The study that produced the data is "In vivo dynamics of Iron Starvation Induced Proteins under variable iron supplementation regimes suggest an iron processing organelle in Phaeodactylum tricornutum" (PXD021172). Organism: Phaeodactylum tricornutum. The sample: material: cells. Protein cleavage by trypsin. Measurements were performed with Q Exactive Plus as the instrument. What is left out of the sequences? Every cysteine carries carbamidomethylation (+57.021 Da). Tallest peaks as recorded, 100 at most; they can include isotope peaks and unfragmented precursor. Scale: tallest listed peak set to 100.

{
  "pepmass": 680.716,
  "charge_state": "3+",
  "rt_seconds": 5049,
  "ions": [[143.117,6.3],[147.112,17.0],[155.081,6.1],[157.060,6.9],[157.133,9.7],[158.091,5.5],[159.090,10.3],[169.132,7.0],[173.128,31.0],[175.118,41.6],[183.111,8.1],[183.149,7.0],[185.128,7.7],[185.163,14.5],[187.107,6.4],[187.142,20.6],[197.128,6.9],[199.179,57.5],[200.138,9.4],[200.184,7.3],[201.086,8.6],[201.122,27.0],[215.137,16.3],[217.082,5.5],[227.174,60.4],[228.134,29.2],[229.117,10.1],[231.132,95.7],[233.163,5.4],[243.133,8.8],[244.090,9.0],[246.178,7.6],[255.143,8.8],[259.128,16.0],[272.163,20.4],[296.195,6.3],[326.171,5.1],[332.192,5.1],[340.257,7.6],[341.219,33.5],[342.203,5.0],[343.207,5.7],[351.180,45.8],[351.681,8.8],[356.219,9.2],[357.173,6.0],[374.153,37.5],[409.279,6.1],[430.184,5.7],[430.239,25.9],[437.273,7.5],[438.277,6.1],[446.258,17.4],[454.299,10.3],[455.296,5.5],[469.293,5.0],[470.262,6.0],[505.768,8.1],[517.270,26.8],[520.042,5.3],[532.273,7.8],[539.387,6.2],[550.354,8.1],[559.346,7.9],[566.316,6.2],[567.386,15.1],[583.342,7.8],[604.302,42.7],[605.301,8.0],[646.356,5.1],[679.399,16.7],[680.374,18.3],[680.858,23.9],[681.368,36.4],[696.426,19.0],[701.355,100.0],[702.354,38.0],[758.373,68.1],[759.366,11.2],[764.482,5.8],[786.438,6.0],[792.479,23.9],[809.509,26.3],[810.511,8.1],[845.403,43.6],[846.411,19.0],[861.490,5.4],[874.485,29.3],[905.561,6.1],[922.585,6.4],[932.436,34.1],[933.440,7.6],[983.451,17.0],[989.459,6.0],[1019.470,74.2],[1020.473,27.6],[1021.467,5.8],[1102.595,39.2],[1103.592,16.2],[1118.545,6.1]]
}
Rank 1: LLLNLLELVSSSGPSSSAPR
Estimated confidence: 0.98
Mods: none | Formula: C89H154N24O30 | Calculated mass: 2039.1263 Da | Cleavages seen: 16 of 19 | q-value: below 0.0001 | Precursor neutral mass: 2039.126 Da
Peak identities: 155.081 (int(GP)), 158.091 (y(1)-NH3), 175.118 (y(1)), 187.107 (int(VS)), 199.179 (a(2)), 200.138 (int(LN-CO)), 200.184 (a(2)+i), 215.137 (int(LE-CO)), 227.174 (b(2)), 228.134 (int(LN)), 243.133 (int(LE)), 255.143 (y(2)-NH3), 340.257 (b(3)), 341.219 (int(LLN)), 342.203 (int(ELV)), 343.207 (y(3)), 351.180 (y(7)²⁺), 351.681 (y(7)²⁺+i), 430.239 (y(4)), 437.273 (b(4)-NH3), 454.299 (b(4)), 517.270 (y(5)), 539.387 (a(5)), 550.354 (b(5)-NH3), 567.386 (b(5)), 604.302 (y(6)), 605.301 (y(6)+i), 701.355 (y(7)), 702.354 (y(7)+i), 758.373 (y(8)), 792.479 (b(7)-NH3), 809.509 (b(7)), 810.511 (b(7)+i), 845.403 (y(9)), 846.411 (y(9)+i), 905.561 (b(8)-NH3), 922.585 (b(8)), 932.436 (y(10)), 933.440 (y(10)+i), 1019.470 (y(11)), 1020.473 (y(11)+i), 1118.545 (y(12))